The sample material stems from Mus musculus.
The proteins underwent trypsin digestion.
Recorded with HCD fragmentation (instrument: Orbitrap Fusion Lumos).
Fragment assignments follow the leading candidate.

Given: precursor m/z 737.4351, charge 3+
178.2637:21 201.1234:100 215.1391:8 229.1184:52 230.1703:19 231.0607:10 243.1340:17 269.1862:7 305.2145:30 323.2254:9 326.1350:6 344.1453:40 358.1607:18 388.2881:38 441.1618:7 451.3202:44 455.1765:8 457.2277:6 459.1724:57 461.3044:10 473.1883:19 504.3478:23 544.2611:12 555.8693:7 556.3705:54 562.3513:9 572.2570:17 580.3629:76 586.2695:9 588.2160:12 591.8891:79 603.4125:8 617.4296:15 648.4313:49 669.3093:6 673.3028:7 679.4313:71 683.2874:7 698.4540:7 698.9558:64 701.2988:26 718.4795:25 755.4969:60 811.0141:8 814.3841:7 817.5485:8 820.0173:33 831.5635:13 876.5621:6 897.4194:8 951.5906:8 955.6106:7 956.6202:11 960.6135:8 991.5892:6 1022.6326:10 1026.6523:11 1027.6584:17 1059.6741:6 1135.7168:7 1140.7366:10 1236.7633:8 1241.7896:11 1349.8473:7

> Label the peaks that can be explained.
451.3202 (y1+ +K(tmtpro)), 580.3629 (y2+ +E), 679.4313 (y3+ +V), 556.3705 (y4++ +K(tmtpro)), 591.8891 (y5++ +A), 648.4313 (y6++ +L), 698.9558 (y7++ +T), 755.4969 (y8++ +L), 820.0173 (y9++ +E), 876.5621 (y10++ +L), 991.5892 (y12++ +DD), 229.1184 (b2+ +DI), 344.1453 (b3+ +D), 459.1724 (b4+ +D), 572.2570 (b5+ +L), 701.2988 (b6+ +E), 814.3841 (b7+ +L), 562.3513 (y2-H2O+), 811.0141 (y9-H2O++), 326.1350 (b3-H2O+), 441.1618 (b4-H2O+), 683.2874 (b6-H2O+), 897.4194 (b8-H2O+), 201.1234 (a2+), 544.2611 (a5+), 673.3028 (a6+), 215.1391 (internal LT), 231.0607 (internal DD), 243.1340 (internal LE), 358.1607 (internal DLE), 457.2277 (internal IDDL), 473.1883 (internal DDLE), 504.3478 (internal AK(tmtpro)), 603.4125 (internal AK(tmtpro)V), 617.4296 (internal LAK(tmtpro)), 718.4795 (internal TLAK(tmtpro)), 305.2145 (intact tag)

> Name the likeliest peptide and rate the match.
DIDDLELTLAK(tmtpro)VEK(tmtpro)
How sure: 0.99
Not ruled out: -

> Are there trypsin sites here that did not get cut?
Yes, 1; the enzyme did not cut after K11.

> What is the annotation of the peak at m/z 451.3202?
The signal at m/z 451.3202 is annotated y1+: the last residue (K), charge 1+.